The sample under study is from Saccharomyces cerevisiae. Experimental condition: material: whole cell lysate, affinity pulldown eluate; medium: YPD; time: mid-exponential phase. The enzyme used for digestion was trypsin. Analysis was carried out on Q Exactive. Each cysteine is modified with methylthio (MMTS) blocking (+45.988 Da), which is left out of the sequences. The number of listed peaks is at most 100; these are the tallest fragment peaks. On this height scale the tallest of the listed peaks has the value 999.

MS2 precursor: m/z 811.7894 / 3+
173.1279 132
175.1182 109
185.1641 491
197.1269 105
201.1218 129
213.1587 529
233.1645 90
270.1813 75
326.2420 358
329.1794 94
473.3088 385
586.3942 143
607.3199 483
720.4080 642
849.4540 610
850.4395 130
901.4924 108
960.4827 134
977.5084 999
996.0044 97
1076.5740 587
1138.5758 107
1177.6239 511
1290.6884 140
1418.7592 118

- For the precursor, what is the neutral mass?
  2432.346 Da = 3 × (m/z − 1.00728).

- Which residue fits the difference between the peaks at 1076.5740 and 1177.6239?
  Taking the difference yields 101.0499, in agreement with threonine (T), residue mass 101.0477.

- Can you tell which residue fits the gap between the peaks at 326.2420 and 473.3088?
  Gap 147.0668: phenylalanine (F), residue mass 147.0684.

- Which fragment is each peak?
  175.1182 is y1 +R; 607.3199 is y5; 720.4080 is y6 +I; 849.4540 is y7 +E; 977.5084 is y8 +Q; 1076.5740 is y9 +V; 1177.6239 is y10 +T; 1290.6884 is y11 +L; 1418.7592 is y12 +Q; 213.1587 is b2 +VI; 326.2420 is b3 +L; 473.3088 is b4 +F; 586.3942 is b5 +I; 960.4827 is y8-NH3; 185.1641 is a2; 173.1279 is internal SL-CO; 201.1218 is internal SL; 329.1794 is internal SLQ

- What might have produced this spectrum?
  #1 VILFIGDGSLQLTVQEISTMIR - almost certain

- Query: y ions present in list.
  y1, y5, y6, y7, y8, y9, y10, y11 and y12.